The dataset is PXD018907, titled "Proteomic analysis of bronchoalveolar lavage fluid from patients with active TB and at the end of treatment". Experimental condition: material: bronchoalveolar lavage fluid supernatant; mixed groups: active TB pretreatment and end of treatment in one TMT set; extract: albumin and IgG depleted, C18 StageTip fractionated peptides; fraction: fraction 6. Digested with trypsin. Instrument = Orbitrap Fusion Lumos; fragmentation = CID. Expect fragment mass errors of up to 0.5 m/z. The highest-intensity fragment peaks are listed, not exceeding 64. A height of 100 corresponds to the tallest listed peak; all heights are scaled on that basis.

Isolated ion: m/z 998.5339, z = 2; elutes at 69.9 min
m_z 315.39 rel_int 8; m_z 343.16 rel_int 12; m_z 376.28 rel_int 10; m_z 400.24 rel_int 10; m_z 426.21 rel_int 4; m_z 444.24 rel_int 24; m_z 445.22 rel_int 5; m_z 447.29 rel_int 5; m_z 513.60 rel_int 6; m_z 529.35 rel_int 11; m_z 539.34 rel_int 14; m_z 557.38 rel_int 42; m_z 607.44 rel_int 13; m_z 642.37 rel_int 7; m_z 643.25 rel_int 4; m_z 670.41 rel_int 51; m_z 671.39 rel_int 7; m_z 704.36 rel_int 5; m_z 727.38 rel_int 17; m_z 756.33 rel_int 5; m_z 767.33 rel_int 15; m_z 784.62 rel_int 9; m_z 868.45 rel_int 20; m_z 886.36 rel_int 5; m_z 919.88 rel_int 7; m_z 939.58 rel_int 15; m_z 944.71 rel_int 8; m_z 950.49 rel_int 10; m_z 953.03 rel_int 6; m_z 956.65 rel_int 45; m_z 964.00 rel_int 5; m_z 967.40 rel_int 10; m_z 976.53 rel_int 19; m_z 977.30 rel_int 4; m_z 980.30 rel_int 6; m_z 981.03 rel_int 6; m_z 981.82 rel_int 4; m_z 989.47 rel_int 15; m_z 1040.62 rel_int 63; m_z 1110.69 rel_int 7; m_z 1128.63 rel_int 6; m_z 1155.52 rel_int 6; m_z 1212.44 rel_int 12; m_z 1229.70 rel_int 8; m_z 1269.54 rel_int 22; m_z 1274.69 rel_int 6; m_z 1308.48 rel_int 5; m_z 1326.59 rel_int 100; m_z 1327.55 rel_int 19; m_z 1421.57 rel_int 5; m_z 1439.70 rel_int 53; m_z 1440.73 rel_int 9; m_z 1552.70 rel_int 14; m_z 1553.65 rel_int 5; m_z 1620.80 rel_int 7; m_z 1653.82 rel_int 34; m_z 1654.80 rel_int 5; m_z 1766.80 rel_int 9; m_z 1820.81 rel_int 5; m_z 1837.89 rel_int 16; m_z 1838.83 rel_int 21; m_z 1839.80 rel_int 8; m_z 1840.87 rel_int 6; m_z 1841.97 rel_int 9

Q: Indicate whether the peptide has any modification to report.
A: Yes, specifically a TMT 6/10/11-plex tag on the N-terminus, carbamidomethylation on C12, carbamidomethylation on C13 and a TMT 6/10/11-plex tag on K15.

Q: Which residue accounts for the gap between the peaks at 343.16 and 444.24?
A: The distance between the peaks is 101.08, which fits the residue mass of threonine (T), 101.05.

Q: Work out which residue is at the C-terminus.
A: That is lysine (K).

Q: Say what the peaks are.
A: 315.39 (a1) | 343.16 (b1) | 376.28 (y1) | 426.21 (b2-H2O) | 444.24 (b2) | 445.22 (b2 M+1) | 447.29 (y2) | 529.35 (a3) | 539.34 (b3-H2O) | 557.38 (b3) | 607.44 (y3) | 642.37 (a4) | 670.41 (b4) | 671.39 (b4 M+1) | 727.38 (b5) | 756.33 (a6) | 767.33 (y4) | 784.62 (b6) | 868.45 (y5) | 939.58 (y6) | 956.65 (b8) | 989.47 (precursor-H2O^2+) | 1040.62 (y7) | 1110.69 (b10-H2O) | 1128.63 (b10) | 1155.52 (y8) | 1212.44 (y9) | 1229.70 (b11) | 1269.54 (y10) | 1308.48 (y11-H2O) | 1326.59 (y11) | 1327.55 (y11 M+1) | 1421.57 (y12-H2O) | 1439.70 (y12) | 1440.73 (y12 M+1) | 1552.70 (y13) | 1553.65 (y13 M+1) | 1620.80 (b14) | 1653.82 (y14) | 1654.80 (y14 M+1)

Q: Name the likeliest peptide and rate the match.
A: (+229.16)-ITIIGGGDTATC(+57.02)C(+57.02)AK(+229.16) - near certain, 99%

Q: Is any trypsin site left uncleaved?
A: None present.

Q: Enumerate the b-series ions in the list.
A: b1, b2, b3, b4, b5, b6, b8, b10, b11 and b14.

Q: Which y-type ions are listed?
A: y1, y2, y3, y4, y5, y6, y7, y8, y9, y10, y11, y12, y13 and y14.

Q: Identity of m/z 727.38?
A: The ion observed at m/z 727.38 is b5. It represents the first 5 residues (ITIIG), charge 1+.